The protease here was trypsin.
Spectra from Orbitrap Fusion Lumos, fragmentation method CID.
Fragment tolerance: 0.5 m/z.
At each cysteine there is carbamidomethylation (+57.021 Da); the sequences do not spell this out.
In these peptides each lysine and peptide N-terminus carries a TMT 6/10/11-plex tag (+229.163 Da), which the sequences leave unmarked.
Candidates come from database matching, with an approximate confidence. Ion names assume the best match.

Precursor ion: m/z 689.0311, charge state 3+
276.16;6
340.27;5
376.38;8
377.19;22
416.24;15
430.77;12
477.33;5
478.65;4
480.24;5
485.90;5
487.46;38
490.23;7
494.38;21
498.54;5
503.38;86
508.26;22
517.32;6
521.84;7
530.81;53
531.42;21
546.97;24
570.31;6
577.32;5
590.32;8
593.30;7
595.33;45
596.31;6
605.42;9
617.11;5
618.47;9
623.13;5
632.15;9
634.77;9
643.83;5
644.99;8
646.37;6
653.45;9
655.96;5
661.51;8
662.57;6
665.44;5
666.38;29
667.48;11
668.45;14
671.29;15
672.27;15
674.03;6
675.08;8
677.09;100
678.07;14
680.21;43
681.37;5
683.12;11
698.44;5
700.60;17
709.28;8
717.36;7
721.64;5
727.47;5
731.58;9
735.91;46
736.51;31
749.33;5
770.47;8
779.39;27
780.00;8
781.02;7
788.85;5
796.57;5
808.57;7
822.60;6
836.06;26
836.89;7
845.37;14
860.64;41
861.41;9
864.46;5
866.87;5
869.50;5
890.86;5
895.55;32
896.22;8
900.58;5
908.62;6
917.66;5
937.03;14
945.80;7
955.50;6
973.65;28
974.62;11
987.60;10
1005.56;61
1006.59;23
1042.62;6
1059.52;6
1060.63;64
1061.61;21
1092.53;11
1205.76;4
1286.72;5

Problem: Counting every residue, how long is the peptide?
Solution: The peptide is 16 residues long.

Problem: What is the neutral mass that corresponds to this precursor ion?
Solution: A neutral mass of 2064.071 Da follows from (m/z − 1.00728) × 3.

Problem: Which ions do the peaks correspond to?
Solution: {"276.16": "y2", "377.19": "y3", "487.46": "b6(2+)", "494.38": "y9-H2O(2+)", "503.38": "y9(2+)", "508.26": "y4", "517.32": "b2", "530.81": "b7(2+)", "546.97": "y10(2+)", "577.32": "y5-H2O", "590.32": "a3", "595.33": "y5", "596.31": "y5 13C", "618.47": "b3", "666.38": "y6", "667.48": "y6 13C", "683.12": "precursor-H2O(3+)", "700.60": "b10(2+)", "731.58": "b4", "735.91": "b11(2+)", "770.47": "b12-H2O(2+)", "779.39": "y7 or b12(2+)", "836.06": "b13-H2O(2+)", "845.37": "b13(2+)", "860.64": "b5", "895.55": "b14(2+)", "908.62": "y8", "937.03": "b15-H2O(2+)", "973.65": "b6", "974.62": "b6 13C", "1005.56": "y9", "1006.59": "y9 13C", "1042.62": "b7-H2O", "1060.63": "b7", "1061.61": "b7 13C", "1092.53": "y10", "1205.76": "y11", "1286.72": "b9"}

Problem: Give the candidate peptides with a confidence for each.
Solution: TWTLELSPELASMTTR - 99%

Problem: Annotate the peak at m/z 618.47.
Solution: m/z 618.47 corresponds to b3, i.e. the first 3 residues (TWT), charge 1+.